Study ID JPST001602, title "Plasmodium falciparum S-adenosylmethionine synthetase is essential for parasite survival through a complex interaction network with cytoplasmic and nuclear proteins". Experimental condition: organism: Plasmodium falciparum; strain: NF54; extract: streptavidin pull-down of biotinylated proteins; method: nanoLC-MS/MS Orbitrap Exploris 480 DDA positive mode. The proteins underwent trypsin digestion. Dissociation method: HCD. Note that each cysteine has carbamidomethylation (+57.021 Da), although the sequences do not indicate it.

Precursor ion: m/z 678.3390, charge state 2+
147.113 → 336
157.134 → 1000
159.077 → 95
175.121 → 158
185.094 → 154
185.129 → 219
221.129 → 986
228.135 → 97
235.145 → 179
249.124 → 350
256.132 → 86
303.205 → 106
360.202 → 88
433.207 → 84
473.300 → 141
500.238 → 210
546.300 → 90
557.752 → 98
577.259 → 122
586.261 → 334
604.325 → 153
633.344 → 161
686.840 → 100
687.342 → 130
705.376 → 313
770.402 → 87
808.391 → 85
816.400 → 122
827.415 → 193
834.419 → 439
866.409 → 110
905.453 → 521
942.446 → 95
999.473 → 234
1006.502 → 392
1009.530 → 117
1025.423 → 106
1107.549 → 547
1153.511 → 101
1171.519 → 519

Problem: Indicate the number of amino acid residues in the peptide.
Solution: A total of 12 residues.

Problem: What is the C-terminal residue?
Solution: Arginine (R).

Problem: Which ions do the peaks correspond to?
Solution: 175.121 is y1+ +R; 360.202 is y3+ +NA; 604.325 is y5+ +ML; 705.376 is y6+ +T; 834.419 is y7+ +E; 905.453 is y8+ +A; 1006.502 is y9+ +T; 1107.549 is y10+ +T; 249.124 is b2+ +TF; 816.400 is y7-H2O+; 433.207 is b4-H2O+; 221.129 is a2+; 228.135 is int. LN

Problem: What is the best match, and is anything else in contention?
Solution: TFTTAETMLNAR
Confidence: 0.99
Other candidates: none in contention

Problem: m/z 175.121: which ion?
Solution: m/z 175.121 is assigned as y1+, that is, the last residue (R), charge 1+.

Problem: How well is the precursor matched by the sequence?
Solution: We calculate m/z 678.3348, so the error is +6.2 ppm.

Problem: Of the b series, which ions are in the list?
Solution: b2.